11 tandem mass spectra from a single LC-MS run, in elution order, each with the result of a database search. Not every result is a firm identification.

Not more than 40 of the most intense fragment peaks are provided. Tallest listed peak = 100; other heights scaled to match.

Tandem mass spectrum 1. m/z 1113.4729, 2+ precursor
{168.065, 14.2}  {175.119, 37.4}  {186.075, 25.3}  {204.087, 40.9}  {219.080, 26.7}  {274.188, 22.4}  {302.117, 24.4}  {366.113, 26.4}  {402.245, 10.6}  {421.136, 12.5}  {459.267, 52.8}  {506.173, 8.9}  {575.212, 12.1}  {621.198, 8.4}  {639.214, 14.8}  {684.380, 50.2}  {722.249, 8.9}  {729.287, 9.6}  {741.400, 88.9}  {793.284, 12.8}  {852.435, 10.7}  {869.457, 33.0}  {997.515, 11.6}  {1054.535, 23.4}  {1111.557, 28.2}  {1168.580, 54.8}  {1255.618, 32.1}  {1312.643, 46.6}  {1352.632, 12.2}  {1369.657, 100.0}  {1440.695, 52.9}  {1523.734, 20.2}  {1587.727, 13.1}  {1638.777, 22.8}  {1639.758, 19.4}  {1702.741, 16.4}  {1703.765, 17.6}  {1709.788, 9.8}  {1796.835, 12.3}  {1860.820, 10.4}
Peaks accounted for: [(175.119, "y1"), (274.188, "y2"), (402.245, "y3"), (459.267, "y4"), (684.380, "y6"), (741.400, "y7"), (869.457, "y8"), (997.515, "y9"), (1054.535, "y10"), (1111.557, "y11"), (1168.580, "y12"), (1255.618, "y13"), (1312.643, "y14"), (1369.657, "y15"), (1440.695, "y16"), (1587.727, "y17"), (1702.741, "y18"), (1860.820, "y20"), (366.113, "b3"), (639.214, "b6"), (852.435, "y8-NH3"), (1352.632, "y15-NH3"), (1523.734, "y17-CH4SO"), (1709.788, "y19-CH4SO"), (1796.835, "y20-CH4SO"), (506.173, "b5-H2O"), (621.198, "b6-H2O"), (722.249, "b7-CH4SO"), (793.284, "b8-CH4SO"), (219.080, "internal M(+15.99)A"), (421.136, "internal SADM(+15.99)")]
First choice: MAM(+31.99)SADM(+15.99)AGGSGGGQQGPQGQVR
Estimated confidence: 0.55
Other contenders: M(+31.99)AMSADM(+15.99)AGGSGGGQQGPQGQVR (0.35)
Protein match: Uncharacterized protein (DPMN_108715, A0A9D4K9F4)

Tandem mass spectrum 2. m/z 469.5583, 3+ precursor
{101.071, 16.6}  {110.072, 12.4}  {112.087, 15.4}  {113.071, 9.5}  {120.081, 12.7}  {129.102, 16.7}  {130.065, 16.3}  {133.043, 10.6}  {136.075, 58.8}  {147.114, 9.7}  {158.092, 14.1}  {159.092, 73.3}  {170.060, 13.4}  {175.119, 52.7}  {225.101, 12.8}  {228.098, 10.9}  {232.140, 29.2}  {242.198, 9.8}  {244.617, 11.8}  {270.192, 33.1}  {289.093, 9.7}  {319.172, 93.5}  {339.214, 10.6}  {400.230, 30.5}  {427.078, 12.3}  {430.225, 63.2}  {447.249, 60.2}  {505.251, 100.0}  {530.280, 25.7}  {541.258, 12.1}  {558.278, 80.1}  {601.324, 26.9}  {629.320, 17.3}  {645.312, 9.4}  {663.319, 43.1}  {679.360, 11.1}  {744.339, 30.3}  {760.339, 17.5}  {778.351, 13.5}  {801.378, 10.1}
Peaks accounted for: [(175.119, "y1"), (232.140, "y2"), (319.172, "y3"), (505.251, "y4"), (663.319, "y6"), (778.351, "y7"), (270.192, "b2"), (430.225, "b3"), (558.278, "b4"), (629.320, "b5"), (744.339, "b6"), (801.378, "b7"), (158.092, "y1-NH3"), (244.617, "y4-NH3(2+)"), (645.312, "y6-H2O"), (760.339, "y7-H2O"), (541.258, "b4-NH3"), (242.198, "a2"), (601.324, "a5"), (101.071, "imm. Q"), (112.087, "imm. R-NH3"), (133.043, "imm. C(cam)"), (159.092, "imm. W")]
First choice: R(+14.02)VC(+57.02)QADGTWSGR
Estimated confidence: 0.90
Mods: methylation on R1 and carbamidomethylation on C3

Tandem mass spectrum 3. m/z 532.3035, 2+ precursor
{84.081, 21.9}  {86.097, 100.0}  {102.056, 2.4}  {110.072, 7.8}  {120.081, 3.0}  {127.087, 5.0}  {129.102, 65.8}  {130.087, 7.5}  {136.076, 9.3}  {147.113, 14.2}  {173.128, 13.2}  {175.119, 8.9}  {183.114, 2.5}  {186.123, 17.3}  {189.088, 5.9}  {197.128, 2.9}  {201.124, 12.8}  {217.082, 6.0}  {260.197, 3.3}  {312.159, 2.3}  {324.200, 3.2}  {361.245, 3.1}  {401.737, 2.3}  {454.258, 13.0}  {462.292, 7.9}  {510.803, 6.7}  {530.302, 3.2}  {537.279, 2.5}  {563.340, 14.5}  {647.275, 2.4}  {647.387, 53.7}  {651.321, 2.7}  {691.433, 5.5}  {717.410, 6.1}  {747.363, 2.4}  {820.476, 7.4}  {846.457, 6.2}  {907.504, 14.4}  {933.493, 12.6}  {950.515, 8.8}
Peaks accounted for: -
First choice: none found

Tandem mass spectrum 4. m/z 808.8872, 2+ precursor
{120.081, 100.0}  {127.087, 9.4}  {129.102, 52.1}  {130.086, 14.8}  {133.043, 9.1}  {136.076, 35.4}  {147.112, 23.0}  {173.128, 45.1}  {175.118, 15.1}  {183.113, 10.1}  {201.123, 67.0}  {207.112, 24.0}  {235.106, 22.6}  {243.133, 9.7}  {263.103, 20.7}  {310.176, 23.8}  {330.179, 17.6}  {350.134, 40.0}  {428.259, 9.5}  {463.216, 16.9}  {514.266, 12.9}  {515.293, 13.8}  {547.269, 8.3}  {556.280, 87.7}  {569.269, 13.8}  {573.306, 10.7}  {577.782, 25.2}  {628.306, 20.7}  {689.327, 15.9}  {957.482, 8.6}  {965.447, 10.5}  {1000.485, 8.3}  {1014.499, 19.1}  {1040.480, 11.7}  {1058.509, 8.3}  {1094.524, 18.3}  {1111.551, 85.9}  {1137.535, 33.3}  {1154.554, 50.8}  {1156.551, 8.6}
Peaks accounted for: [(147.112, "y1"), (310.176, "y2"), (514.266, "y4"), (628.306, "y5"), (1000.485, "y8"), (1154.554, "y10"), (577.782, "y10(2+)"), (201.123, "b2"), (463.216, "b4"), (129.102, "y1-H2O"), (130.086, "y1-NH3"), (1040.480, "y9-NH3"), (1137.535, "y10-NH3"), (569.269, "y10-NH3(2+)"), (183.113, "b2-H2O"), (330.179, "b3-H2O"), (173.128, "a2"), (207.112, "internal SF-CO"), (235.106, "internal SF"), (263.103, "internal FD"), (350.134, "internal SFD"), (120.081, "imm. F"), (136.076, "imm. Y")]
First choice: ISFDPGSNK(+43.01)NGFYK
Estimated confidence: 0.80
Other contenders: anything else (0.20)

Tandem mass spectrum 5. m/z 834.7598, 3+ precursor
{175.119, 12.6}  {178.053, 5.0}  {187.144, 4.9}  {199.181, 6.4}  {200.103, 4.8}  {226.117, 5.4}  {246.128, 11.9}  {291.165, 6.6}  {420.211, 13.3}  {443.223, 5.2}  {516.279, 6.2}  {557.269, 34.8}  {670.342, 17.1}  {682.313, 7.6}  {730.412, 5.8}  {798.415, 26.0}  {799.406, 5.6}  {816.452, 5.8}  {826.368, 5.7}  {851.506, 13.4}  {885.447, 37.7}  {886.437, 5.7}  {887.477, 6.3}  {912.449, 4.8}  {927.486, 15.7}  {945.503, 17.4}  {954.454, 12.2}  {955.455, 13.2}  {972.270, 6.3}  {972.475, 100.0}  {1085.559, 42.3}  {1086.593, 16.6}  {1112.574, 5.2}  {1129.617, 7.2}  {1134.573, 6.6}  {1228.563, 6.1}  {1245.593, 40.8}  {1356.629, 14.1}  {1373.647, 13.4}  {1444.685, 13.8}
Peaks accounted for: [(291.165, "y3"), (420.211, "y4"), (557.269, "y5"), (798.415, "y8"), (885.447, "y9"), (443.223, "y9(2+)"), (972.475, "y10"), (1085.559, "y11"), (1245.593, "y12"), (1373.647, "y13"), (1444.685, "y14"), (516.279, "b4"), (730.412, "b6"), (945.503, "b9"), (1129.617, "b11"), (954.454, "y10-H2O"), (955.455, "y10-NH3"), (1228.563, "y12-NH3"), (1356.629, "y13-NH3"), (226.117, "b2-H2O"), (927.486, "b9-H2O"), (200.103, "internal AQ")]
First choice: DKK(+43.01)TTLGGTLAQC(+57.02)ISSGALHEGSK
Estimated confidence: 0.50
Other contenders: DK(+43.01)KTTLGGTLAQC(+57.02)ISSGALHEGSK (0.35); anything else (0.15)
Protein match: Arginine kinase (DPMN_045310, A0A9D4I1A3)

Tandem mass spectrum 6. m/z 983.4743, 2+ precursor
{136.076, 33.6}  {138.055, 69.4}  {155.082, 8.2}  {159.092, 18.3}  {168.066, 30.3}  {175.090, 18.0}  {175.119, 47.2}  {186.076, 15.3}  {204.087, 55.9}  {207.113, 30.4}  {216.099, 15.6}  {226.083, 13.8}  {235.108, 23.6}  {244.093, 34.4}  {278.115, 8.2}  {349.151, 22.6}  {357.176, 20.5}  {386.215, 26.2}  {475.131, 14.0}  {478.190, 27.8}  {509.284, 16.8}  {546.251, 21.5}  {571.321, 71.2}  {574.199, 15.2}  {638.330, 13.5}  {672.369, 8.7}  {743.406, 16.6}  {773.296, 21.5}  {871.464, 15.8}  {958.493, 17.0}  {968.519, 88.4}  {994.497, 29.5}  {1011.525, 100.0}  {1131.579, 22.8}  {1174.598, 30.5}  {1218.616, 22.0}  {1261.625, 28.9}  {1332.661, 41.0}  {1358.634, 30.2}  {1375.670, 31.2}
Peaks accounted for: [(175.119, "y1"), (509.284, "y3"), (638.330, "y4"), (1011.525, "y7"), (1174.598, "y8"), (1261.625, "y9"), (1375.670, "y10"), (235.108, "b2"), (349.151, "b3"), (478.190, "b4"), (994.497, "y7-NH3"), (1358.634, "y10-NH3"), (207.113, "a2"), (357.176, "internal NEL"), (136.076, "imm. Y")]
First choice: AYNELNSYPYLEK(+43.01)YR
Estimated confidence: 0.90
Mods: carbamylation on K13
Protein match: VWFD domain-containing protein (DPMN_105036, A0A9D4H8U5)

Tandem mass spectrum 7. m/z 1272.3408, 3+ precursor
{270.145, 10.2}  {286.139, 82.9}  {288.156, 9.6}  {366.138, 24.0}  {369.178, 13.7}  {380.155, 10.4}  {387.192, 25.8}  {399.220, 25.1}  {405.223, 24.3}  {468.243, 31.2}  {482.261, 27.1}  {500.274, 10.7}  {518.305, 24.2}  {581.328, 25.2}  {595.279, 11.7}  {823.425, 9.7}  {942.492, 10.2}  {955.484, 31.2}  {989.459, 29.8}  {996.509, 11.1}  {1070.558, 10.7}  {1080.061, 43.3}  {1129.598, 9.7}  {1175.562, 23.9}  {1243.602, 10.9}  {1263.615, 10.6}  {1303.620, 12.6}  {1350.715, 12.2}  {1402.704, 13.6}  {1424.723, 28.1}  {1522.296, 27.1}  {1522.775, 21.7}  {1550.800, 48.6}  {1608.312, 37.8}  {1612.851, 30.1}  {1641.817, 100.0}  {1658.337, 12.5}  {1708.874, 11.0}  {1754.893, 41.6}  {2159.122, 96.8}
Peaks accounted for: [(387.192, "y3"), (989.459, "y9"), (1175.562, "y11"), (1303.620, "y12"), (1641.817, "y15"), (1754.893, "y16"), (2159.122, "y20"), (1080.061, "y20(2+)"), (1129.598, "y21(2+)"), (1350.715, "y25(2+)"), (1522.296, "y28(2+)"), (1550.800, "y29(2+)"), (1608.312, "y30(2+)"), (286.139, "b3"), (399.220, "b4"), (500.274, "b5"), (482.261, "b5-H2O"), (581.328, "b6-H2O"), (369.178, "internal VDGP"), (405.223, "internal VPAH"), (518.305, "internal PAHVL")]
First choice: DGILTVDGPVFSNQLVPAHVLPIQQSVSNSVQSPDR as its M+1 isotope
Estimated confidence: 0.90
Mods: none
Protein match: SHSP domain-containing protein (DPMN_007994, A0A9D4RWX0)

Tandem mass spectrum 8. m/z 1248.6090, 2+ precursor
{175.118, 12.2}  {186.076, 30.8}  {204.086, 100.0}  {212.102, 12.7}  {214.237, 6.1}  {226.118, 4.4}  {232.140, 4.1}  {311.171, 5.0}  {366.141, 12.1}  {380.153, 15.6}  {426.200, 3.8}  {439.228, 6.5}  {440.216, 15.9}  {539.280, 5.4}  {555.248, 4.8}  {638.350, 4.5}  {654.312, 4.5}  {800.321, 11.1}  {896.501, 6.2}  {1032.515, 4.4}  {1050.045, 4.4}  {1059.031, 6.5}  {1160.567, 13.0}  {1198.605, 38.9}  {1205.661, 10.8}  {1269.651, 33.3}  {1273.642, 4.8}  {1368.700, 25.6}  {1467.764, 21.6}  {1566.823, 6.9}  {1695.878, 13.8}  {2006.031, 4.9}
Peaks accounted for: [(175.118, "y1"), (439.228, "y3"), (1198.605, "y10"), (1269.651, "y11"), (1368.700, "y12"), (1467.764, "y13"), (1566.823, "y14"), (1695.878, "y15"), (2006.031, "y18"), (800.321, "b7"), (311.171, "internal PNV"), (539.280, "internal PNVEV"), (638.350, "internal PNVEVV")]
First choice: DC(+57.02)VDPNVEVVVAPSAIYLDYTR as its M+1 isotope
Estimated confidence: 0.90
Mods: carbamidomethylation on C2
Protein match: Triosephosphate isomerase (DPMN_130330, A0A9D4H4Y6)

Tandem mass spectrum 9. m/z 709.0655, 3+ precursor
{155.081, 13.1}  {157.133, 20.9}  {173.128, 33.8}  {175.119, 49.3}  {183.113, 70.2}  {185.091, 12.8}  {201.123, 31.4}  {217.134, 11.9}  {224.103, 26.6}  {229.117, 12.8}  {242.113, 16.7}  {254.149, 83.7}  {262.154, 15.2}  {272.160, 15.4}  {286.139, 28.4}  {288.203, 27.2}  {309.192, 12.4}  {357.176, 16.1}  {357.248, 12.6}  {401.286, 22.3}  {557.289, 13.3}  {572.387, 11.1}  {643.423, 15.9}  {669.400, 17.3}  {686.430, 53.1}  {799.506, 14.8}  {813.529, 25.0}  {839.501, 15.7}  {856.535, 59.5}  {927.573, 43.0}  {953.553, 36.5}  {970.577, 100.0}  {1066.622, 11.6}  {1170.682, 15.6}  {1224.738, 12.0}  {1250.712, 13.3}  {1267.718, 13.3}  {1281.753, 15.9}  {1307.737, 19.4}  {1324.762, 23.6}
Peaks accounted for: [(175.119, "y1"), (288.203, "y2"), (401.286, "y3"), (572.387, "y4"), (686.430, "y5"), (799.506, "y6"), (856.535, "y7"), (970.577, "y8"), (1170.682, "y10"), (1324.762, "y12"), (201.123, "b2"), (272.160, "b3"), (557.289, "b6"), (669.400, "y5-NH3"), (839.501, "y7-NH3"), (953.553, "y8-NH3"), (1250.712, "y11-NH3"), (1307.737, "y12-NH3"), (183.113, "b2-H2O"), (254.149, "b3-H2O"), (173.128, "a2"), (155.081, "internal GP"), (185.091, "internal PS"), (224.103, "internal GPS-H2O"), (229.117, "internal DL"), (242.113, "internal GPS"), (286.139, "internal IGD"), (357.176, "internal AIGD")]
First choice: VTAIGDLMGPSINGLNK(+43.01)LIR
Estimated confidence: 0.90
Mods: carbamylation on K17
Protein match: Uncharacterized protein (DPMN_036568, A0A9D4M9N4)

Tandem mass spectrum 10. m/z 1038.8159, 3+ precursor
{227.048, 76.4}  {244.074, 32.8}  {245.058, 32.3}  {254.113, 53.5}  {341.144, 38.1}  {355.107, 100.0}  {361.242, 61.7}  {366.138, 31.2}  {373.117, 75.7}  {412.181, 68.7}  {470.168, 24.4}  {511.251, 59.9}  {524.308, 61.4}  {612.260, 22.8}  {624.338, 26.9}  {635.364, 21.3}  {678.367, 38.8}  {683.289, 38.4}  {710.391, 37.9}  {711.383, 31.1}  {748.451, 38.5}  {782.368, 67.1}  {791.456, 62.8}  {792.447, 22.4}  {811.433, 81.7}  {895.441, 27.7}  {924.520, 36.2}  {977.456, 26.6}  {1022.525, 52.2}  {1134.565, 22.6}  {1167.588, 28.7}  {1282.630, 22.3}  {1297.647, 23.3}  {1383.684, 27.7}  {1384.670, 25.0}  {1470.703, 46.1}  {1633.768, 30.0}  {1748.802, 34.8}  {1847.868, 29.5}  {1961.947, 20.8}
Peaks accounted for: [(361.242, "y3"), (524.308, "y4"), (710.391, "y5"), (811.433, "y6"), (924.520, "y7"), (1167.588, "y9"), (1282.630, "y10"), (1383.684, "y11"), (1470.703, "y12"), (1633.768, "y13"), (1748.802, "y14"), (1847.868, "y15"), (245.058, "b2"), (373.117, "b3"), (470.168, "b4"), (227.048, "b2-H2O"), (355.107, "b3-H2O"), (341.144, "internal PNE"), (412.181, "internal PNEA"), (511.251, "internal PNEAV"), (612.260, "internal PSSPNE"), (624.338, "internal PNEAVI")]
First choice: C(+39.99)TQPSSPNEAVIVDYSTDNEITWYTLK
Estimated confidence: 0.75
Other contenders: anything else (0.25)

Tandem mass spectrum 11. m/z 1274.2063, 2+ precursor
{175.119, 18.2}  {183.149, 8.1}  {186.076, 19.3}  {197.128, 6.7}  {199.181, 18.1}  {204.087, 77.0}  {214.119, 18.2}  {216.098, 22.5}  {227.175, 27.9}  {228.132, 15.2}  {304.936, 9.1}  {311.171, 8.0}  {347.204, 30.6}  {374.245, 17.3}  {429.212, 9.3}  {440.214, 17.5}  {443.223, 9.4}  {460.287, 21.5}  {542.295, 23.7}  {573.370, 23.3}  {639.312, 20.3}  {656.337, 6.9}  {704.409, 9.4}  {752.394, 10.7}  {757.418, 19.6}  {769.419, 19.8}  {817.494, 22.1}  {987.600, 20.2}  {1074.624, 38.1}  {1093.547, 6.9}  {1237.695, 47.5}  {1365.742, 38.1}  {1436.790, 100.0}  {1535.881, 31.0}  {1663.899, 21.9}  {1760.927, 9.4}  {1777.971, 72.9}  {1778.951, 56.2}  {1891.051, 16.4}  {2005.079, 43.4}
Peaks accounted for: [(175.119, "y1"), (347.204, "y3"), (460.287, "y4"), (573.370, "y5"), (704.409, "y6"), (817.494, "y7"), (987.600, "y9"), (1074.624, "y10"), (1237.695, "y11"), (1365.742, "y12"), (1436.790, "y13"), (1535.881, "y14"), (1663.899, "y15"), (1777.971, "y16"), (1891.051, "y17"), (2005.079, "y18"), (214.119, "b2"), (429.212, "b4"), (542.295, "b5"), (656.337, "b6"), (769.419, "b7"), (1760.927, "y16-NH3"), (639.312, "b6-NH3"), (752.394, "b7-NH3"), (1093.547, "b10-NH3"), (199.181, "internal IL-CO"), (216.098, "internal NT"), (227.175, "internal IL"), (228.132, "internal NI"), (443.223, "internal NTNI")]
First choice: VNTNININQVAQYSGILMLITAR as its M+1 isotope
Estimated confidence: 0.90
Mods: none
Protein match: Complement component C3 (DPMN_128616, A0A9D4H4B5)

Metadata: The sample derives from Dreissena polymorpha. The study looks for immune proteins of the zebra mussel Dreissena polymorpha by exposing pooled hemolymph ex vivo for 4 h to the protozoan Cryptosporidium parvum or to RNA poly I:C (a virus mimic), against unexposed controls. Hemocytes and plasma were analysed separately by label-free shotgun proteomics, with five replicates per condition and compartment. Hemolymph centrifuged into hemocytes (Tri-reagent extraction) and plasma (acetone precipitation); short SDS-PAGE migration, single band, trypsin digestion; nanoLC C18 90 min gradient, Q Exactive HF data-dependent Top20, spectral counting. The proteins were cleaved with trypsin. Run on Q Exactive HF.